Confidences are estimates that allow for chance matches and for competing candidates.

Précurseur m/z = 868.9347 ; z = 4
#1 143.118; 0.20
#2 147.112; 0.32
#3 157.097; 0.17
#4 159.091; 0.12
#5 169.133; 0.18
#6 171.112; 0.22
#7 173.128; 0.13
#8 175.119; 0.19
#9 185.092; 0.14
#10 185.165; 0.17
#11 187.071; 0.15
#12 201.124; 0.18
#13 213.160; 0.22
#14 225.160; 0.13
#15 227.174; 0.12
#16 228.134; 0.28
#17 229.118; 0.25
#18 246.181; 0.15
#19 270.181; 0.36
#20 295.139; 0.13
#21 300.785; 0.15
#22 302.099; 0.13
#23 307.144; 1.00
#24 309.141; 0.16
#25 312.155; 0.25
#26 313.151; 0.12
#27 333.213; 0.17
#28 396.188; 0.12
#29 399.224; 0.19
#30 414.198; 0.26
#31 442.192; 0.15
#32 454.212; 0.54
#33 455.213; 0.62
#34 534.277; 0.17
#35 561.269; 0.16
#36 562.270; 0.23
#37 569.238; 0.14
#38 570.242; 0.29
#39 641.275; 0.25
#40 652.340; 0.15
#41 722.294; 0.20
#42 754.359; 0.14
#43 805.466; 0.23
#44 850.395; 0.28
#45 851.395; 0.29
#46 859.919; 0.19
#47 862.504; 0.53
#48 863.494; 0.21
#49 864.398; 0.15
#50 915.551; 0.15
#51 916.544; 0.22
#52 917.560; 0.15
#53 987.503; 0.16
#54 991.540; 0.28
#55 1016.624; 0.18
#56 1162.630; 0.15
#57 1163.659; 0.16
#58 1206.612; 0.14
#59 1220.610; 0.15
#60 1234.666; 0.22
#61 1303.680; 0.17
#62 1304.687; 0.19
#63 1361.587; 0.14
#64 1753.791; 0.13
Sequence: GLVEPVDVVDNGDGTHTVTYTPSQEGPYIVSVK, probability 90%
Modifications: none
Monoisotopic mass: 3471.7046 Da
Mass error: +1.5 ppm
Bonds covered: 9 of 32
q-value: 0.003
Protein: Filamin B (Flnb, A0A0G2JXT8)
Neutral mass: 3471.710 Da
What each peak is: a2 = 143.118 | y1 = 147.112 | b2 = 171.112 | y2 = 246.181 | b3 = 270.181 | y3 = 333.213 | b4 = 399.224 | y12^2 = 652.340 | y8 = 862.504 | y9 = 991.540 | y12 = 1303.680 | y12 13C = 1304.687

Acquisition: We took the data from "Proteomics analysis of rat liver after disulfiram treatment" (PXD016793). Species of origin: Rattus norvegicus. The sample: strain: Sprague-Dawley; material: liver; treatment: disulfiram; dose: 100 mg/kg body weight; medium: standard diet; time: 12 weeks. Proteolysis was carried out with trypsin. Recorded with HCD fragmentation (instrument: Q Exactive).